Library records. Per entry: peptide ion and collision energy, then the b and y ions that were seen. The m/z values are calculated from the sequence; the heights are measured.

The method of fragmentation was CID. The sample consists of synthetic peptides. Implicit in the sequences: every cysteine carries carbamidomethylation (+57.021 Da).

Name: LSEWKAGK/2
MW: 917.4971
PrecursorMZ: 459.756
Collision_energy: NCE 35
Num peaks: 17
147.113 5 y1
201.123 24 b2
202.137 2 y4++
204.134 8 y2
275.171 20 y3
295.176 3 y5++
330.166 14 b3
359.698 18 y6++
386.703 11 b7++
403.266 100 y4
516.245 9 b4
589.346 70 y5
644.340 4 b5
715.377 7 b6
718.388 80 y6
772.399 10 b7
805.420 51 y7

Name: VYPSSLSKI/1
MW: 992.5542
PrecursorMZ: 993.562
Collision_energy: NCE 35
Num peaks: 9
347.229 4 y3
460.313 2 y4
547.345 6 y5
634.377 1 y6
647.340 16 b6
731.430 100 y7
734.372 7 b7
862.467 11 b8
894.493 5 y8

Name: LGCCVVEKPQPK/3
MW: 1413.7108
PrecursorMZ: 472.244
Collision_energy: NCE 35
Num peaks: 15
171.113 5 b2
244.166 4 y2
299.190 1 y5++
331.143 3 b3
413.245 3 y7++
462.779 5 y8++
542.795 23 y9++
590.242 2 b5
597.372 4 y5
622.810 100 y10++
634.810 2 b11++
651.321 99 y11++
726.414 3 y6
818.354 1 b7
825.483 2 y7

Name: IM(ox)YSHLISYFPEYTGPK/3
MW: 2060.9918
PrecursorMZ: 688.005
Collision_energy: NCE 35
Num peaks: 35
244.166 1 y2
283.153 1 y5++
324.644 1 b5++
381.186 4 b6++
396.200 34 y7++
424.190 2 b3
437.728 6 b7++
469.735 14 y8++
481.244 9 b8++
551.266 4 y9++
562.776 23 b9++
565.298 7 y5
594.782 4 y10++
636.310 49 b10++
648.281 7 b5
651.324 10 y11++
694.341 4 y6
707.866 1 y12++
749.358 1 b12++
761.365 5 b6
776.396 2 y13++
791.393 100 y7
819.912 2 y14++
830.889 2 b13++
874.449 6 b7
881.413 2 b14++
901.443 18 y15++
909.924 3 b15++
938.462 28 y8
961.481 7 b8
974.961 3 y16++
1101.525 9 y9
1124.544 14 b9
1188.557 7 y10
1271.613 11 b10

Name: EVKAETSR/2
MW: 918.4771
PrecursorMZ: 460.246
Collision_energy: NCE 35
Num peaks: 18
175.119 17 y1
229.118 6 b2
246.624 6 y4++
262.151 6 y2
329.674 6 b6++
346.190 92 y6++
357.213 6 b3
363.199 31 y3
373.190 3 b7++
395.725 100 y7++
428.250 31 b4
492.241 44 y4
557.293 6 b5
563.278 75 y5
658.341 3 b6
691.373 28 y6
745.373 8 b7
790.442 25 y7

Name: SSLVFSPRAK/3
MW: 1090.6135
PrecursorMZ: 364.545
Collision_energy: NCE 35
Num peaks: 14
147.113 8 y1
175.071 17 b2
236.156 1 y4++
279.672 8 y5++
288.155 6 b3
353.206 37 y6++
387.224 4 b4
402.740 40 y7++
459.282 100 y8++
471.304 3 y4
473.261 2 b9++
502.798 16 y9++
558.336 10 y5
705.404 2 y6

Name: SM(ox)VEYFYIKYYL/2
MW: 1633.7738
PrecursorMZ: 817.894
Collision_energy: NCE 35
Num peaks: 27
295.165 17 y2
334.143 5 b3
431.739 3 y6++
458.229 14 y3
463.186 12 b4
505.273 2 y7++
586.324 86 y4
586.805 36 y8++
589.284 8 b9++
626.249 14 b5
651.326 2 y9++
670.815 47 b10++
699.408 31 y5
700.860 19 y10++
752.347 100 b11++
773.317 44 b6
774.378 37 y11++
862.471 37 y6
936.381 32 b7
1009.539 25 y7
1049.465 98 b8
1172.603 27 y8
1177.560 29 b9
1301.645 12 y9
1340.623 64 b10
1400.714 12 y10
1503.687 3 b11

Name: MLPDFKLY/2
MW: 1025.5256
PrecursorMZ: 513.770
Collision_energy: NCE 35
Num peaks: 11
182.081 7 y1
245.132 32 b2
295.165 3 y2
391.708 100 y6++
423.260 9 y3
448.250 1 y7++
457.212 2 b4
570.329 2 y4
732.375 2 b6
782.408 84 y6
845.459 9 b7

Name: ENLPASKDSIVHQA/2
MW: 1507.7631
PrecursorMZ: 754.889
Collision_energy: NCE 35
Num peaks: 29
244.093 6 b2
355.172 15 y3
357.177 6 b3
370.701 2 b7++
454.230 15 b4
471.730 3 b9++
492.759 2 y9++
525.267 7 b5
528.272 2 b10++
567.325 2 y5
576.804 56 y11++
577.806 3 b11++
612.299 4 b6
633.346 24 y12++
646.336 41 b12++
654.357 26 y6
690.367 19 y13++
710.365 100 b13++
740.394 20 b7
769.384 10 y7
855.421 5 b8
897.479 7 y8
942.453 3 b9
984.511 12 y9
1055.537 18 b10
1152.601 46 y11
1154.605 22 b11
1265.685 1 y12
1291.664 7 b12

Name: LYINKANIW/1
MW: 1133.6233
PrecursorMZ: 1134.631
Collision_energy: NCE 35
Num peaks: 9
390.239 1 b3
504.282 2 b4
631.356 4 y5
632.377 7 b5
703.414 18 b6
745.399 8 y6
817.457 18 b7
858.483 4 y7
930.541 100 b8

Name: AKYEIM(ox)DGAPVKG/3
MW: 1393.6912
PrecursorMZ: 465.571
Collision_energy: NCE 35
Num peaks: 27
200.139 26 b2
204.134 5 y2
236.150 1 y5++
264.661 2 y6++
303.203 4 y3
322.174 2 y7++
363.203 4 b3
376.686 25 b6++
395.692 34 y8++
400.255 100 y4
434.199 15 b7++
452.234 11 y9++
471.293 4 y5
492.245 6 b4
498.229 58 b9++
528.314 9 y6
546.755 2 b10++
596.289 6 b11++
598.287 18 y11++
605.329 16 b5
643.341 25 y7
660.337 2 b12++
662.334 6 y12++
752.365 3 b6
867.392 11 b7
924.413 3 b8
995.450 7 b9